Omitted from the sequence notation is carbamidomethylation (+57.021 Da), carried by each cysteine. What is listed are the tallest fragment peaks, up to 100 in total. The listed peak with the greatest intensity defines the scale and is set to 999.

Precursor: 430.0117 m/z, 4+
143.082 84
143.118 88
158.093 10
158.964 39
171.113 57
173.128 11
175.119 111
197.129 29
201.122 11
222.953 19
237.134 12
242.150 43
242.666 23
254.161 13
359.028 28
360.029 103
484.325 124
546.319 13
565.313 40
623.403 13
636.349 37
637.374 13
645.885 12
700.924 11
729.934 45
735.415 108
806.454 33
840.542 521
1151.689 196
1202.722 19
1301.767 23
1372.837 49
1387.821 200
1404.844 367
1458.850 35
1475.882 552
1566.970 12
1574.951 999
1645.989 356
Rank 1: AAVAPRPVDSLRPIVR
Confidence: near certain
Close rivals: none found
PTMs: none
Error: +1.1 ppm
Cleavages seen: 8 of 15
Protein's organism: Verticillium dahliae
Precursor neutral mass: 1716.018 Da
Specificity: one end was not made by the enzyme
Order not fixed by the main ion series: P5-R6, P7-D9, S10-R12, P13-V15
Fragment assignments:
* 143.082 = b2
* 143.118 = int AV-CO
* 158.093 = y1-NH3
* 171.113 = int AV
* 173.128 = int SL-CO
* 175.119 = y1
* 197.129 = int PV
* 201.122 = int SL
* 242.150 = b3
* 242.666 = y4++
* 254.161 = int PR
* 484.325 = y4
* 565.313 = int PRPVD
* 623.403 = y5-NH3
* 645.885 = y11-NH3++
* 729.934 = y13-NH3++
* 840.542 = y7
* 1151.689 = y10
* 1387.821 = y12-NH3
* 1404.844 = y12
* 1458.850 = y13-NH3
* 1475.882 = y13
* 1574.951 = y14
* 1645.989 = y15

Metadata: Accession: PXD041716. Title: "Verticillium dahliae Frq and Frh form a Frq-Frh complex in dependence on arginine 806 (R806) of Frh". The sample derives from Verticillium dahliae JR2. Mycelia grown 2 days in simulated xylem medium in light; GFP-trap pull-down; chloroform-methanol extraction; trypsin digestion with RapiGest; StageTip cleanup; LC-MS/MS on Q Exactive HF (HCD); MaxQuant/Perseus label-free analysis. Recorded for this sample: strain: JR2; material: mycelium; medium: simulated xylem medium; time: 2 days; extract: GFP pull-down eluate. Proteolytic enzyme: trypsin. Spectra were acquired on Q Exactive HF. Fragment m/z values are singly charged equivalents where a charge could be assigned, and as recorded otherwise.